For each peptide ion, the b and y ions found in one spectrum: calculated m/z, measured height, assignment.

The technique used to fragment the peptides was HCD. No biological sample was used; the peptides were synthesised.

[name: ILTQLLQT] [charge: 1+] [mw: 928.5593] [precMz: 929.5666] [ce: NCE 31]
Product m/z	Abund	label
227.175	440	b2
248.124	120	y2
328.223	130	b3
456.282	999	b4
569.366	689	b5
682.450	100	b6

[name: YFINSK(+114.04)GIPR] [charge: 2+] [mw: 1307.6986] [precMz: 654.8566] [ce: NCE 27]
Product m/z	Abund	label
175.119	50	y1
272.172	679	y2
311.139	749	b2
385.256	50	y3
386.227	30	y6^2
424.223	100	b3
442.277	280	y4
443.249	70	y7^2
499.791	370	y8^2
538.266	50	b4
573.325	170	y9^2
625.298	30	b5
684.415	140	y5
771.447	370	y6
867.436	50	b6
885.490	999	y7
924.457	30	b7
998.574	769	y8
1037.542	200	b8
1145.643	80	y9

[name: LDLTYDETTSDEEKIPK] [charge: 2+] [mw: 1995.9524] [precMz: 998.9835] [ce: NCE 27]
Product m/z	Abund	label
147.113	50	y1
229.118	90	b2
244.166	999	y2
342.202	130	b3
357.250	110	y3
443.250	190	b4
485.345	60	y4
614.387	30	y5
721.340	70	b6
743.430	100	y6
777.862	160	y13^2
828.386	440	y14^2
858.457	30	y7
884.928	370	y15^2
942.441	100	y16^2
945.489	120	y8
951.431	30	b8
1046.536	240	y9
1052.478	40	b9
1147.584	210	y10
1276.627	240	y11
1391.654	340	y12
1512.622	60	b13
1554.717	300	y13
1640.717	70	b14
1655.765	60	y14
1753.801	450	b15

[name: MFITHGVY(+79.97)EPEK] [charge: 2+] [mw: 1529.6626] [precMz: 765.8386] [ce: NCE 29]
Product m/z	Abund	label
147.113	300	y1
279.116	490	b2
373.208	589	y3
392.200	170	b3
493.248	90	b4
519.718	629	y8^2
570.242	619	y9^2
626.784	410	y10^2
630.307	180	b5
687.328	150	b6
700.318	260	y11^2
745.280	170	y5
786.397	60	b7
844.349	70	y6
901.370	999	y7
1029.426	60	b8
1038.429	490	y8
1139.477	430	y9
1158.469	400	b9
1252.561	160	y10
1384.564	240	b11

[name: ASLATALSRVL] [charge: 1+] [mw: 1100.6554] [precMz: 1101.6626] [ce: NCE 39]
Product m/z	Abund	label
132.102	15	y1
159.076	103	b2
231.170	147	y2
272.160	999	b3
343.198	646	b4
387.271	206	y3
444.245	588	b5
474.303	294	y4
515.282	529	b6
587.388	191	y5
628.366	176	b7
658.425	206	y6
715.398	59	b8
759.472	88	y7
830.509	88	y8
871.500	691	b9
943.594	73	y9
970.568	250	b10

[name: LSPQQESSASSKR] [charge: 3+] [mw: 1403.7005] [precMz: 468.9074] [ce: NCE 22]
Product m/z	Abund	label
201.123	187	b2
490.244	16	y9^2
554.273	16	y10^2
602.799	999	y11^2
646.315	125	y12^2

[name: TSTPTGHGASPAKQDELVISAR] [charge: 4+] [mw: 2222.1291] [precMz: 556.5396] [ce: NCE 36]
Product m/z	Abund	label
175.119	279	y1
189.087	395	b2
223.640	35	y4^2
246.156	81	y2
333.188	604	y3
446.272	999	y4
533.252	46	b12^2
545.257	35	b6
545.341	859	y5
560.301	35	y16^3
579.308	35	y17^3
579.828	128	y10^2
593.295	35	b18^3
612.990	35	y18^3
645.341	174	y19^3
658.425	546	y6
663.872	174	y12^2
707.388	116	y13^2
742.907	35	y14^2
771.418	244	y15^2
787.467	488	y7
839.947	81	y16^2
868.458	139	y17^2
902.494	662	y8
918.982	70	y18^2
967.508	58	y19^2
1030.553	441	y9
1158.648	93	y10
1229.685	46	y11
1326.738	81	y12

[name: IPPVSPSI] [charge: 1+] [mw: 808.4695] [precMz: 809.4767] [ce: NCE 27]
Product m/z	Abund	label
211.144	210	b2
219.134	10	y2
308.197	60	b3
316.187	140	y3
403.219	140	y4
407.265	140	b4
494.297	440	b5
591.350	20	b6
599.340	170	y6
678.382	70	b7
696.393	999	y7

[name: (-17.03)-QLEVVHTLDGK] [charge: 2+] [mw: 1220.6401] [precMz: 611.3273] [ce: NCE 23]
Product m/z	Abund	label
147.113	50	y1
204.134	999	y2
225.123	60	b2
319.161	130	y3
335.680	30	y6^2
354.166	260	b3
385.214	70	y7^2
432.245	80	y4
434.748	190	y8^2
453.234	470	b4
499.269	100	y9^2
533.293	320	y5
552.303	170	b5
670.352	819	y6
689.362	240	b6
769.420	460	y7
790.409	70	b7
868.489	70	y8
903.493	70	b8
1018.520	999	b9
1075.542	60	b10

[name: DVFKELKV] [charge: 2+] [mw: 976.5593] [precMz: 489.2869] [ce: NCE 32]
Product m/z	Abund	label
118.086	266	y1
215.103	566	b2
246.181	466	y2
359.265	200	y3
362.171	100	b3
382.239	533	y6^2
431.773	100	y7^2
488.308	266	y4
616.403	500	y5
619.309	466	b5
732.393	366	b6
763.471	999	y6
860.488	67	b7

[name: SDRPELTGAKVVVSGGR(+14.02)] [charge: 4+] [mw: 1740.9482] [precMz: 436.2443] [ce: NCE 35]
Product m/z	Abund	label
189.135	240	y1
195.608	30	y4^2
246.156	80	y2
293.135	20	b5^2
303.178	340	y3
359.167	260	b3
390.210	999	y4
456.220	60	b4
489.278	370	y5
522.812	40	y11^2
577.812	180	b11^2
585.263	679	b5
588.346	549	y6
627.346	90	b12^2
687.415	320	y7
698.347	180	b6
856.416	40	b8
927.453	260	b9
1055.548	70	b10

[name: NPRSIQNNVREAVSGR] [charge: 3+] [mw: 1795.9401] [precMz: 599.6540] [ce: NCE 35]
Product m/z	Abund	label
175.119	369	y1
212.103	65	b2
232.140	65	y2
319.172	174	y3
348.693	43	b6^2
368.204	109	b3
387.714	87	y7^2
405.714	43	b7^2
418.241	152	y4
437.249	109	y8^2
455.236	87	b4
462.736	87	b8^2
489.278	326	y5
494.270	87	y9^2
512.270	43	b9^2
551.292	282	y10^2
568.320	195	b5
590.321	174	b10^2
615.321	500	y11^2
618.321	478	y6
654.842	130	b11^2
671.863	239	y12^2
690.361	195	b12^2
696.379	217	b6
715.379	999	y13^2
739.895	195	b13^2
783.411	130	b14^2
810.422	130	b7
811.922	195	b15^2
924.465	130	b8
1023.533	22	b9

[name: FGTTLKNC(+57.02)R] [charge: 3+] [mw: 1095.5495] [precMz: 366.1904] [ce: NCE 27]
Product m/z	Abund	label
175.119	30	y1
205.097	90	b2
289.147	90	y4^2
306.145	10	b3
335.150	70	y2
345.689	160	y5^2
396.213	290	y6^2
446.737	230	y7^2
449.193	470	y3
475.248	999	y8^2
577.287	559	y4
690.372	260	y5
791.419	140	y6